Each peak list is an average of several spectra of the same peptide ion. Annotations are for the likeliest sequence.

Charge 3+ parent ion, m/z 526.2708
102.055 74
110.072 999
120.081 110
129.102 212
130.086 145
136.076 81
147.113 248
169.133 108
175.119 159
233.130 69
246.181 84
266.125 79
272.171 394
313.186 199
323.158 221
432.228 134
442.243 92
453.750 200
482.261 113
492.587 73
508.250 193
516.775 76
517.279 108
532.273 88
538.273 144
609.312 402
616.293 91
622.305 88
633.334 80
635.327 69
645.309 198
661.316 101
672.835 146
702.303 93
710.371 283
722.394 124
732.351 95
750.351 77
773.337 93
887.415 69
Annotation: y1 +R = 175.119, y6 = 635.327, y7 +N(+0.98) = 750.351, y8 +H = 887.415, y13(3+) = 492.587, H immonium = 110.072, F immonium = 120.081
Peptide call: TPLQHIHN(+0.98)GQGAFR - strong
Mods: deamidation on N8 | Molecular formula: C69H105N23O20 | Calculated mass: 1575.7906 Da | Organism: Escherichia coli | Order taken from the database: P2-I6, G9-F13

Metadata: Biological source: Escherichia coli. Frag. method: HCD.